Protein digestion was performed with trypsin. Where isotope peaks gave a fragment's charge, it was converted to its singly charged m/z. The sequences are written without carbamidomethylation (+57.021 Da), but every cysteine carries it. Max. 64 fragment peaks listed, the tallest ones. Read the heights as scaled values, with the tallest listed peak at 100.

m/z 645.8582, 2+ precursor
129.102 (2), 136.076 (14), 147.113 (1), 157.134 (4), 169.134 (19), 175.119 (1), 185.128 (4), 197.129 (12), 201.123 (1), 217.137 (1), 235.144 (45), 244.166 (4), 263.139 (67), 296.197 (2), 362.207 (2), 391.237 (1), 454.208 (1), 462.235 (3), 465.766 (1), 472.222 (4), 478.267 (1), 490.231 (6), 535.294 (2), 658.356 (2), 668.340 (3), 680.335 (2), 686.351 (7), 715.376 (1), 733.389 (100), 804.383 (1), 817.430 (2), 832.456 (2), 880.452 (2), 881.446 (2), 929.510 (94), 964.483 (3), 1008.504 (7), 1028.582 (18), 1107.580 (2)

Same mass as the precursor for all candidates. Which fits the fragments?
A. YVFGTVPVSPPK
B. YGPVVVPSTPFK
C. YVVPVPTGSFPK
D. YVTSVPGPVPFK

YVVPVPTGSFPK, choice C. Matched b and y fragment ions: 4 for A, 2 for B, 10 for C and 4 for D.

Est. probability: 99%
Peak identities:
y1-18 129.10
imm(Y) 136.08
y1 147.11
int(VP-28) 169.13
int(VP) 197.13
a2 235.14
y2 244.17
b2 263.14
int(VVP) 296.20
b3 362.21
y3 391.24
y4 478.27
int(PTGSF) 490.23
y7-18 715.38
y7 733.39
y8 832.46
y9 929.51
y10 1028.58